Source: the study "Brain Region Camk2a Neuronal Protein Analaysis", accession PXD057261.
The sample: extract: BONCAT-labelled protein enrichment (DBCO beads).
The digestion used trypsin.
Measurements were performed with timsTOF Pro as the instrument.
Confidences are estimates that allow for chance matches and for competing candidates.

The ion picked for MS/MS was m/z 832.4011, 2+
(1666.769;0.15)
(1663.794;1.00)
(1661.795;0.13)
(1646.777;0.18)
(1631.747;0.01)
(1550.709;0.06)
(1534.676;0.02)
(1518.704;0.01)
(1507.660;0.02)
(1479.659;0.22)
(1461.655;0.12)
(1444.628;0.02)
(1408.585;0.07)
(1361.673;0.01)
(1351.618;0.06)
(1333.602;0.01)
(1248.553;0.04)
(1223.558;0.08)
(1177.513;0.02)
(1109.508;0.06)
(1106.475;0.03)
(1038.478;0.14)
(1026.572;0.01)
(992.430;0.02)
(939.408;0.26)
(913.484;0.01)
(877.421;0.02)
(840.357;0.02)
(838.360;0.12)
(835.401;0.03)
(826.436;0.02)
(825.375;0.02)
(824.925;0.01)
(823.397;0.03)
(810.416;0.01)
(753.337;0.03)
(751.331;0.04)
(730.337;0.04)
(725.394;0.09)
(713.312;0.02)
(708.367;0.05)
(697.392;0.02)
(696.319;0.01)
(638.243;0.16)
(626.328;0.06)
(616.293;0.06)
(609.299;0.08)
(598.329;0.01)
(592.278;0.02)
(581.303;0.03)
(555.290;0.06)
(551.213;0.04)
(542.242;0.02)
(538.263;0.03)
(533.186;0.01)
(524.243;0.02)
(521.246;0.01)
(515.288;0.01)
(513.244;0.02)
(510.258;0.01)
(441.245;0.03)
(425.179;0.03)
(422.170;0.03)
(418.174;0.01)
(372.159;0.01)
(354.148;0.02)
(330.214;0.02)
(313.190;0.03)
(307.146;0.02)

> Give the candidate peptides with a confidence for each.
- LAQQNAVTSLSEDC(+57.02)K (confident)

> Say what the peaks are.
- y(2), 307.15
- b(3), 313.19
- y(3), 422.17
- b(4), 441.25
- b(5)-NH3, 538.26
- y(4), 551.21
- b(5), 555.29
- a(6), 598.33
- b(6)-NH3, 609.30
- b(6), 626.33
- y(5), 638.24
- b(7)-NH3, 708.37
- b(7), 725.39
- y(6), 751.33
- prec-H2O++, 823.40
- b(8), 826.44
- y(7), 838.36
- b(9), 913.48
- y(8), 939.41
- b(10), 1026.57
- y(9), 1038.48
- y(10), 1109.51
- y(11), 1223.56
- y(12)-H2O, 1333.60
- y(12), 1351.62
- y(13)-H2O, 1461.66
- y(13), 1479.66
- y(14), 1550.71
- prec, 1663.79
Likely also present: GTVC(+57.02)AANDFNPDADAK [z=2] - b(4) 418.17, y(6) 616.29, y(7) 730.34, y(9) 992.43, y(10) 1106.48, y(11) 1177.51, y(12) 1248.55, y(13) 1408.59